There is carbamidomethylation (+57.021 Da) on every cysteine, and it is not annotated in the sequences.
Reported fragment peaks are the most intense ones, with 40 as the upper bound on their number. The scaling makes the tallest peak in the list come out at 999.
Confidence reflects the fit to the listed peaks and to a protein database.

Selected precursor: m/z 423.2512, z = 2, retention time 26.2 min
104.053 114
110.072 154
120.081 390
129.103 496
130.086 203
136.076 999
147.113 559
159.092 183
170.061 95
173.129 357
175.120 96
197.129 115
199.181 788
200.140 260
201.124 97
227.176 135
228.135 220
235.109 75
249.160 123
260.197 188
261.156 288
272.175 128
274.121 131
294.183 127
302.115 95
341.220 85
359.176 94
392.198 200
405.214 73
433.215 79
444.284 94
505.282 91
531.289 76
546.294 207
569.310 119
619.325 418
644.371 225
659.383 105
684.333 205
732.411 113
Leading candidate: LLNIMNK (medium, 75%); else LINLMNK (very low, 20%)
Fragment assignments (first sequence):
104.053 Imm-M
129.103 y1-H2O
130.086 y1-NH3
147.113 y1
199.181 a2
227.176 b2
261.156 y2
341.220 b3
359.176 int NIM
392.198 y3
505.282 y4
619.325 y5
732.411 y6

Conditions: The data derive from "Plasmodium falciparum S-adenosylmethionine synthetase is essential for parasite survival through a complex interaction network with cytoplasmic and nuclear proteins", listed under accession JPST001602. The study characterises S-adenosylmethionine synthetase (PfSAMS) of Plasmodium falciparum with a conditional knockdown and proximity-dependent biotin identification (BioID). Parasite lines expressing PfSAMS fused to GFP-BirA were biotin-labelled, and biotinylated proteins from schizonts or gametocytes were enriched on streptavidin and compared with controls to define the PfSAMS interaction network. Sample details: organism: Plasmodium falciparum; strain: NF54; extract: streptavidin pull-down of biotinylated proteins; method: nanoLC-MS/MS Orbitrap Exploris 480 DDA positive mode. Proteins were subjected to digestion with trypsin. The peptide ions were fragmented by HCD.